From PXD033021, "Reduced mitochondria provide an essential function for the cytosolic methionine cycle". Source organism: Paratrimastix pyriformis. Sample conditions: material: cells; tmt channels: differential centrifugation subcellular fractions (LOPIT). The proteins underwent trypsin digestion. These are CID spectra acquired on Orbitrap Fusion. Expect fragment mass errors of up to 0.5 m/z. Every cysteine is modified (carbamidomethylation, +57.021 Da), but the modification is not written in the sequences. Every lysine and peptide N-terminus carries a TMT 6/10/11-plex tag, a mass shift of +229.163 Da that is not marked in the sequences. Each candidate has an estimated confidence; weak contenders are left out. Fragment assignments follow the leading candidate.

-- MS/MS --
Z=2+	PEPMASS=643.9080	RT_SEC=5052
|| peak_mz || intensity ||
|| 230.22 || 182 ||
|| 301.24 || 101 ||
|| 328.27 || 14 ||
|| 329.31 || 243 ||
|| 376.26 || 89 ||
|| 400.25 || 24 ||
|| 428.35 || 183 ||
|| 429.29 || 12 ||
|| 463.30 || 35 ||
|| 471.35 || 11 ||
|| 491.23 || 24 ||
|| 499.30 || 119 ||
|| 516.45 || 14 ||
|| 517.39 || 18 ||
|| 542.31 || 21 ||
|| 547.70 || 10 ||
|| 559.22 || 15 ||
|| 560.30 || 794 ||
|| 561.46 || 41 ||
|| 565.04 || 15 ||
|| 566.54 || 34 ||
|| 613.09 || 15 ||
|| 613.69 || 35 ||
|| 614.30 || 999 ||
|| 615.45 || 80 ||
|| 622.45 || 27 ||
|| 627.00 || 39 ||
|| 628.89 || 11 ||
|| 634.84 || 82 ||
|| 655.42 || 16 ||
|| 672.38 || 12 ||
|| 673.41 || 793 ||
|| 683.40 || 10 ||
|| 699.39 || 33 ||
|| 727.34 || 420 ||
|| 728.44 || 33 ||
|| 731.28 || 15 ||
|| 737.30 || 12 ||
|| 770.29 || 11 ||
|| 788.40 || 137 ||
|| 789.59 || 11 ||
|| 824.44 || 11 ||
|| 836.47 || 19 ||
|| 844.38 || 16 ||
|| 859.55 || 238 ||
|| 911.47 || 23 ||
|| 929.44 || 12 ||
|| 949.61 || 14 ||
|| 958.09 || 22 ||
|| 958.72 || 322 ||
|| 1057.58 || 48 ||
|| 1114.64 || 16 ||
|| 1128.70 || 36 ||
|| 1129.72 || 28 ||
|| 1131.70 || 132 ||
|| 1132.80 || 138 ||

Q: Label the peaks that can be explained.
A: {"614.30": "b4", "560.30": "y3", "673.41": "y4", "727.34": "b5", "958.72": "y7", "329.31": "b1", "859.55": "y6", "428.35": "b2", "788.40": "y5", "499.30": "b3", "301.24": "a1", "376.26": "y1", "634.84": "precursor-H2O++", "615.45": "b4 isotope", "561.46": "y3 isotope", "463.30": "y2", "699.39": "a5", "728.44": "b5 isotope", "400.25": "a2", "911.47": "b7", "542.31": "y3-H2O", "429.29": "b2 isotope", "789.59": "y5 isotope", "824.44": "b6"}

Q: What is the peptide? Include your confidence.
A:
1. VVADIPSK | firm, 99%

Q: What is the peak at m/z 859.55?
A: mz=859.55; ion=y6; description=the last 6 residues (ADIPSK), charge 1+

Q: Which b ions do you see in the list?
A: b1, b2, b3, b4, b5, b6 and b7.

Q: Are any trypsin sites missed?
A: No missed cleavages.

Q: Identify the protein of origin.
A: Narbonolide/10-deoxymethynolide synthase PikA1 (PAPYR_8948, A0ABQ8U9J5), residues 3764 to 3771.